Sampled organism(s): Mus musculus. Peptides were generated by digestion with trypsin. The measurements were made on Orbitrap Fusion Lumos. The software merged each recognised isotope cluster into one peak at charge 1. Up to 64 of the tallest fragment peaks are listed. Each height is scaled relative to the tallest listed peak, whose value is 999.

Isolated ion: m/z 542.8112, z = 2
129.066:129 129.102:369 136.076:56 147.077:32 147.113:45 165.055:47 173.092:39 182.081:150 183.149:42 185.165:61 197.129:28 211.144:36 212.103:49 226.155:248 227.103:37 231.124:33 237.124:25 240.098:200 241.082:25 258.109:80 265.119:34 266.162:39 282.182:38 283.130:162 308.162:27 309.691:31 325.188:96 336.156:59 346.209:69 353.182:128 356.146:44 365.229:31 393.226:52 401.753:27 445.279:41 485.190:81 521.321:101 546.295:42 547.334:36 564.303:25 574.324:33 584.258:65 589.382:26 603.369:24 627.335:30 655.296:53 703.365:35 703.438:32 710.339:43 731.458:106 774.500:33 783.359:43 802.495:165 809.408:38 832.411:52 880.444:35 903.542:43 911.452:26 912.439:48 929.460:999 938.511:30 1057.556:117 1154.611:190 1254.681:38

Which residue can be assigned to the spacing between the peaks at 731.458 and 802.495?
Measured gap 71.037 versus residue mass 71.037: a match to alanine (A).

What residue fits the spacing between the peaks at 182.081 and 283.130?
That is a gap of 101.049, so it matches threonine (T) (residue mass 101.048).

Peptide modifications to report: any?
The answer is no.

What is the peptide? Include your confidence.
KHGVVPLATY
Match confidence: high

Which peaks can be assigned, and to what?
136.076 (Imm-Y), 182.081 (y(1)), 265.119 (y(2)-H2O), 266.162 (b(2)), 282.182 (int PLA), 283.130 (y(2)), 309.691 (b(6)(2+)), 336.156 (y(3)-H2O), 393.226 (int HGVV), 401.753 (b(8)(2+)), 521.321 (b(5)), 546.295 (y(5)-H2O), 564.303 (y(5)), 731.458 (b(7)), 774.500 (a(8)), 802.495 (b(8)), 903.542 (b(9)), 938.511 (y(9)-H2O)

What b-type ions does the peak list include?
b2, b5, b6, b7, b8 and b9.

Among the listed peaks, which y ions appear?
y1, y2 and y5.

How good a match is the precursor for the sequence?
From the calculated m/z, 542.8111, an error of +0.2 ppm follows.